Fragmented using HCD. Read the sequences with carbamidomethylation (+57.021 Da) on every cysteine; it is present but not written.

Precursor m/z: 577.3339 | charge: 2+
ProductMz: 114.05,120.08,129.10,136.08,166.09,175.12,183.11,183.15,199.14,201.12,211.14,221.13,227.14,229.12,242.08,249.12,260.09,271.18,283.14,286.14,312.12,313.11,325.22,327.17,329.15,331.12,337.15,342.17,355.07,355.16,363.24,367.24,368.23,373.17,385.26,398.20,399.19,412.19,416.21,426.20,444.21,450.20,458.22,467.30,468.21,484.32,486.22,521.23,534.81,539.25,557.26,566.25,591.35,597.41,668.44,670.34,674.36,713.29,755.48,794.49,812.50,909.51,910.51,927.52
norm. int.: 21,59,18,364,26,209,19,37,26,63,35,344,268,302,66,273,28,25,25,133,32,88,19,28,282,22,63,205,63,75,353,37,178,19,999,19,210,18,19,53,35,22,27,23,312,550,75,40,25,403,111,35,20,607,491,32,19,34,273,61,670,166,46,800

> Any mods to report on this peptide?
Yep: acetylation on the N-terminus.

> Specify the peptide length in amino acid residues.
The peptide has 11 residues.

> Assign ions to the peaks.
175.12 y1 +R; 385.26 y3 +PL; 484.32 y4 +V; 597.41 y5 +L; 668.44 y6 +A; 755.48 y7 +S; 812.50 y8 +G; 927.52 y9 +D; 114.05 b1 +[+42.0106]-A; 227.14 b2 +I; 342.17 b3 +D; 399.19 b4 +G; 486.22 b5 +S; 557.26 b6 +A; 670.34 b7 +L; 271.18 y2-NH3; 367.24 y3-H2O; 368.23 y3-NH3; 467.30 y4-NH3; 794.49 y8-H2O; 909.51 y9-H2O; 910.51 y9-NH3; 468.21 b5-H2O; 539.25 b6-H2O; 199.14 a2; 458.22 a5; 183.15 int. PL-CO; 201.12 int. ID-CO; 211.14 int. PL; 229.12 int. ID; 242.08 int. DGS-H2O; 260.09 int. DGS; 286.14 int. IDG; 331.12 int. DGSA; 373.17 int. IDGS

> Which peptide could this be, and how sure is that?
[+42.0106]-AIDGSALVPLR - 0.99

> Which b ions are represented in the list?
b1, b2, b3, b4, b5, b6 and b7.

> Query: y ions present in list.
y1, y3, y4, y5, y6, y7, y8 and y9.